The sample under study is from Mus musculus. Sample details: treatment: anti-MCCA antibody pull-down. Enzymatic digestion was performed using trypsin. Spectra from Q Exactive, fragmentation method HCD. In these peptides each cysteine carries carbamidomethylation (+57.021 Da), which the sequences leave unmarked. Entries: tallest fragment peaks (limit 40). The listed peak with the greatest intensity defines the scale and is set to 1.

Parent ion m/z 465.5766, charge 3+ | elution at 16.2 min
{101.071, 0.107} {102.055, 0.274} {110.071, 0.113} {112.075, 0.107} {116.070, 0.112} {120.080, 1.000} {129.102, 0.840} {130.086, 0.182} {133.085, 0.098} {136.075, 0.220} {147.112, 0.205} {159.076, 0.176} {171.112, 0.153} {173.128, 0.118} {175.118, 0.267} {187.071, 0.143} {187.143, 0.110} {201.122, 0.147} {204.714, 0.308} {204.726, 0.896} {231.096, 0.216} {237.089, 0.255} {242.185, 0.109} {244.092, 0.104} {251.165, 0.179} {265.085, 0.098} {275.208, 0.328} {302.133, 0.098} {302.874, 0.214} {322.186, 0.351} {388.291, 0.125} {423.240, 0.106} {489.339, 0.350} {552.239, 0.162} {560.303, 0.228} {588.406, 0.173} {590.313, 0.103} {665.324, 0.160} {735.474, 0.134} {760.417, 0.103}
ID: [Acetyl]-TSAENDFVTIKK
How sure: 0.85
Competing matches: n/a
Chemical formula: C61H99N15O22; Calculated monoisotopic mass: 1393.7089 Da; Mass error: -0.7 ppm; Backbone bonds with an ion: 8 of 11; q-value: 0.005; Protein's organism: Mus musculus; Measured neutral mass: 1393.708 Da; Order taken from the database: T1-S2, E4-D6
Ions assigned: y1 +K at 147.11; y2 +K at 275.21; y3 +I at 388.29; y4 +T at 489.34; y5 +V at 588.41; y6 +F at 735.47; b2 +[Acetyl]-TS at 231.10; b3 +A at 302.13; y1-H2O at 129.10; y1-NH3 at 130.09; a1 at 116.07; E immonium at 102.06; F immonium at 120.08